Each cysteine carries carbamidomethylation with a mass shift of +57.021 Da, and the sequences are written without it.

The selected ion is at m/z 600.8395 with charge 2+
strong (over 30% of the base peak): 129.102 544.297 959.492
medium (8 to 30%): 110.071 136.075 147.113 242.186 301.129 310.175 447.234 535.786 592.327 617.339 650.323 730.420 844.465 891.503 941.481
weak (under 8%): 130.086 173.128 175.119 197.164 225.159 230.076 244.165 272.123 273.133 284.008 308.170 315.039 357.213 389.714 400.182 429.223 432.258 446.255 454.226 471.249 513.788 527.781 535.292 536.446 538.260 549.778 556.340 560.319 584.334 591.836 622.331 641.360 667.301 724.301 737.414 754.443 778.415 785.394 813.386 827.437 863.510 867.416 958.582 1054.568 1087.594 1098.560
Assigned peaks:
ion	m/z
y1	147.113
y2	310.175
y3	447.234
y4	560.319
y5	617.339
y6	730.420
y7	844.465
y8	959.492
y9	1087.594
y9(2+)	544.297
b2	242.186
b3	357.213
b5	584.334
b6	641.360
b7	754.443
b8	891.503
b8(2+)	446.255
b9	1054.568
b9(2+)	527.781
y1-18	129.102
y1-17	130.086
y3-18	429.223
y7-17	827.437
y8-18	941.481
y9-18(2+)	535.292
y9-17(2+)	535.786
b2-17	225.159
b4-17	454.226
b7-17	737.414
a5	556.340
a8	863.510
precursor-18(2+)	591.836
precursor-17(2+)	592.327
int DN	230.076
int HY-28	273.133
int HY	301.129
int GIH	308.170
int DNLG	400.182
immonium H	110.071
immonium Y	136.075
Plausible peptides: {"LKDNLGIHYK": "very strong"}
Mods: none | Theoretical neutral mass: 1199.6663 Da | Precursor error: -1.5 ppm | Protein: A-kinase anchor protein 9 (AKAP9, Q99996) | Protein's organism: Homo sapiens | Precursor neutral mass: 1199.664 Da | Stretches of unproven order: none

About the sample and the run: Sample species: Homo sapiens. The sample was digested using trypsin. Fragmentation by HCD.